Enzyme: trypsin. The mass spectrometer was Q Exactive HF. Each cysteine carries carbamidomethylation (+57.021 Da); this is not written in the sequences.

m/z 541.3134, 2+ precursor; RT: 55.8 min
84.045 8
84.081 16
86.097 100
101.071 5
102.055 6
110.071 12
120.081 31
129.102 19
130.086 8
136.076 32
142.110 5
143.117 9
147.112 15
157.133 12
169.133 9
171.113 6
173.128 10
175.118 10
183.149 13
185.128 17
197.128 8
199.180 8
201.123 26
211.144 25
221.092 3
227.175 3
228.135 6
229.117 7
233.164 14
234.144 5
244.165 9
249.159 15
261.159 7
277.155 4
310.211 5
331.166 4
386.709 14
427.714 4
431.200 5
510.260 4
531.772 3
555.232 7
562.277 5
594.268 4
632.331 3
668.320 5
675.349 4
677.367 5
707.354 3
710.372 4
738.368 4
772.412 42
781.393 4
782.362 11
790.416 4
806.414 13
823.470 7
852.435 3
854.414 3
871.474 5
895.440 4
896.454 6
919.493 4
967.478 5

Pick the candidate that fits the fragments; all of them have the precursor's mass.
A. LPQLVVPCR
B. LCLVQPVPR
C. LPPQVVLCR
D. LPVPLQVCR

Choice D (LPVPLQVCR).

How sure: very strong, 99%
Marked peaks: {"84.045": "imm. Q-NH3", "86.097": "imm. L/I", "101.071": "imm. Q", "175.118": "y1+", "183.149": "a2+", "211.144": "b2+", "310.211": "b3+", "386.709": "y6++", "562.277": "y4+", "675.349": "y5+", "772.412": "y6+", "871.474": "y7+"}
Another precursor seems to contribute: IAINICYGR, 2+, precursor 540.29. Ions: b2+ 185.128, y4+ 555.232, y5+ 668.320, y6+ 782.362, y7+ 895.440